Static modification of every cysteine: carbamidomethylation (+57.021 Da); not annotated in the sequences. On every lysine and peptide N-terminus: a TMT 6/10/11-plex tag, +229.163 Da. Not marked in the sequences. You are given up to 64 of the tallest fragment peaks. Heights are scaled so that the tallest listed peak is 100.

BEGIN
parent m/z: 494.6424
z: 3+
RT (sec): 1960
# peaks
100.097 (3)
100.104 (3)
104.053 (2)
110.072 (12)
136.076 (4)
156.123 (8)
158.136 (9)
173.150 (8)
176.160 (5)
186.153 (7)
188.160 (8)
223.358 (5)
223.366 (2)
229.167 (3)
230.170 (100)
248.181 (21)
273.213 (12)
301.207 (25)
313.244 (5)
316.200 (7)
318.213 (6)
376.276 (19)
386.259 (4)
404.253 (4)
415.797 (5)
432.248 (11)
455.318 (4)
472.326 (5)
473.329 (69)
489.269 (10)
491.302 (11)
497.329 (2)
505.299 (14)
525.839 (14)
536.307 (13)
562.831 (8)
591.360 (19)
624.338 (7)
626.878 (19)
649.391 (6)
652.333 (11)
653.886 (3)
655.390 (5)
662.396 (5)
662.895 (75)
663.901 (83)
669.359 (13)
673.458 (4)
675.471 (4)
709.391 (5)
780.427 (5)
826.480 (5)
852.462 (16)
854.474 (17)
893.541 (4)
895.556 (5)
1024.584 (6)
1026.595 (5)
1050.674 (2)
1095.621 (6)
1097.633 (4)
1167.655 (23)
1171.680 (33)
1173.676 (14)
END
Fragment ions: y1 +K (376.276), y2 +P (473.329), y3++ +K (415.797), y4++ +Y (497.329), y5 +G (1050.674), y5++ (525.839), y6++ +M (591.360), b1 +A (301.207), b2 +M (432.248), b3 +G (489.269), b4 +Y (652.333), b5++ +K (505.299), y2-H2O (455.318), a1 (273.213), a2 (404.253), a4 (624.338), int MGYK (709.391), immonium M (104.053), immonium Y (136.076), cleaved tag (230.170)
Candidates: {"AMGYKPK": 0.99}
PTMs: only the fixed ones | Chemical formula: C60[13C]12H119N12[15N]3O15S | Calculated mass: 1480.9044 Da | Precursor mass error: +0.6 ppm | Explained intensity: 40% | Backbone bonds with an ion: 6 of 6 | Protein's organism: Mus musculus | Observed mass: 1480.905 Da | Termini: one end was not made by the enzyme

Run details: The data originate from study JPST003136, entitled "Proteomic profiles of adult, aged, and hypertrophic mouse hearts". In terms of species, the sample is from Mus musculus. The sample: strain: C57BL/6J; material: heart left ventricle. Protein cleavage by trypsin. Mass spectrometer Q Exactive, fragmentation HCD.